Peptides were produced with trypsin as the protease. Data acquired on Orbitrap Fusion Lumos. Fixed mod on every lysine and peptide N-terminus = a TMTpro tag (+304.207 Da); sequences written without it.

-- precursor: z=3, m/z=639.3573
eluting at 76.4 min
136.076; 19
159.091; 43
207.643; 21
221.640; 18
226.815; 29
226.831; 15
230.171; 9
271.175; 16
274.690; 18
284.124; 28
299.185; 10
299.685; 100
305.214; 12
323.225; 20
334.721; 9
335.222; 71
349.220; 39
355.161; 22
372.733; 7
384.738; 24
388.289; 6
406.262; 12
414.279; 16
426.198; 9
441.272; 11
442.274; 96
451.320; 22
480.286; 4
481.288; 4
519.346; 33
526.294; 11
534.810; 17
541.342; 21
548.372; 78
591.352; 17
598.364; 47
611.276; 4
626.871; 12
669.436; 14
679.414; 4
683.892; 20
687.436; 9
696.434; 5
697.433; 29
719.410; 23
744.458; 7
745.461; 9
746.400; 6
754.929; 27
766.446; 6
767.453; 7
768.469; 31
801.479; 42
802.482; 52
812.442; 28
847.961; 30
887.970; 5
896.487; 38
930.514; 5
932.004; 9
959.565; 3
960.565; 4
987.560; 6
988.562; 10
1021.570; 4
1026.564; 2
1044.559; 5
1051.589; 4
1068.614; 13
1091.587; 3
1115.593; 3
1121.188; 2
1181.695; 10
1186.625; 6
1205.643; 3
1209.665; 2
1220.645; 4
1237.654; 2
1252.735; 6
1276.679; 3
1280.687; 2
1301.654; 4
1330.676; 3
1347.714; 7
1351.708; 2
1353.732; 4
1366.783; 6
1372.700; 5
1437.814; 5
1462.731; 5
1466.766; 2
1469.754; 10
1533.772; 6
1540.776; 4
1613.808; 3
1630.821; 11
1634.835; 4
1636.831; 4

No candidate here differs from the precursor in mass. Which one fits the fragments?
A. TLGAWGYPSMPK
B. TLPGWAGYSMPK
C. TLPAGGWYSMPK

Result: C, TLPAGGWYSMPK.

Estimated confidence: 99%
Assignments: 136.076: immonium Y, 159.091: immonium W, 274.690: y2^2, 305.214: intact tag, 406.262: b1, 451.320: y1, 519.346: b2, 548.372: y2, 679.414: y3, 687.436: b4, 744.458: b5, 766.446: y4, 801.479: b6, 959.565: a7, 987.560: b7, 1115.593: y6, 1209.665: a9, 1237.654: b9